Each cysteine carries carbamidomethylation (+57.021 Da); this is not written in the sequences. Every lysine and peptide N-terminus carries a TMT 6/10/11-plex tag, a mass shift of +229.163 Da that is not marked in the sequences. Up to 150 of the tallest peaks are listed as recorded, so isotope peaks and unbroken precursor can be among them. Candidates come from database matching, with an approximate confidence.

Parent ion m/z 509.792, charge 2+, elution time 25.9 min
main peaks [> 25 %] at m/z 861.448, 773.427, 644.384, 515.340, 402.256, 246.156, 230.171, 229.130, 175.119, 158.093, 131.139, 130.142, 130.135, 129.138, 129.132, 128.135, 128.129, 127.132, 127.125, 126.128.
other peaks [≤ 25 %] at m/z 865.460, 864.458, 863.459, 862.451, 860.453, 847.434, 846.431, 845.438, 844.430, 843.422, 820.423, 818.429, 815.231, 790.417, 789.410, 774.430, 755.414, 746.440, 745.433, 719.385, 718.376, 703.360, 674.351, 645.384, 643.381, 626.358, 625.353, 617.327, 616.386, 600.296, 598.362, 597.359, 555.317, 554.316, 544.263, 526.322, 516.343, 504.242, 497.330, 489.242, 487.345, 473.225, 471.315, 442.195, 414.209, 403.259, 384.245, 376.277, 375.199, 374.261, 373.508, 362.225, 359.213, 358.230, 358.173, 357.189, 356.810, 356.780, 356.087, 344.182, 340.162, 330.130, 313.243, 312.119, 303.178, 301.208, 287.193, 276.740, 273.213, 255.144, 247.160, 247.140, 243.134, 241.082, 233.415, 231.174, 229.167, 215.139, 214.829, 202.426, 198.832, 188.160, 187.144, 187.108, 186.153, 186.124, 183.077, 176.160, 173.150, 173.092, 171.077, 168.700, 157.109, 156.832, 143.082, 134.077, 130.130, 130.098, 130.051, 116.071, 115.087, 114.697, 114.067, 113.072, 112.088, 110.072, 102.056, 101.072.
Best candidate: ATLEEAR
Probability: 99%
Modifications: only the fixed ones
Share of listed intensity explained: 79%
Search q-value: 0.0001
Taxon: Mus musculus
Measured neutral mass: 1017.569 Da
Order not fixed by the main ion series: none
Annotation: 246.156 y2 | 175.119 y1 | 129.138 reporter ion | 128.129 reporter ion | 644.384 b4 | 127.125 reporter ion | 126.128 reporter ion | 230.171 whole tag | 130.142 reporter ion | 130.135 reporter ion | 129.132 reporter ion | 127.132 reporter ion | 515.340 b3 | 402.256 b2 | 131.139 reporter ion | 158.093 y1-17 | 128.135 reporter ion | 773.427 b5 | 229.130 y2-17 | 301.208 b1 | 102.056 Imm-E | 375.199 y3 | 273.213 a1 | 616.386 a4 | 112.088 Imm-R-17 | 745.433 a5 | 645.384 b4 isotope | 718.376 y6 | 487.345 a3 | 187.144 TL-28 internal | 774.430 b5 isotope | 516.343 b3 isotope | 374.261 a2 | 215.139 TL internal | 403.259 b2 isotope | 384.245 b2-18 | 243.134 LE internal | 497.330 b3-18 | 617.327 y5 | 247.160 y2 isotope | 358.173 y3-17 | 600.296 y5-17 | 504.242 y4 | 231.174 whole tag isotope | 746.440 a5 isotope | 344.182 TLE internal | 312.119 EEA-18 internal | 719.385 y6 isotope | 357.189 y3-18 | 157.109 y1-18 | 130.130 reporter ion | 755.414 b5-18 | 330.130 EEA internal | 473.225 TLEE internal

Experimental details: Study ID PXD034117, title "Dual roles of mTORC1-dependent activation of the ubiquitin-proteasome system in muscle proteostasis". Sample origin: Mus musculus. Sample conditions: material: skeletal muscle. Proteins were cut into peptides with trypsin. The instrument was Q Exactive HF.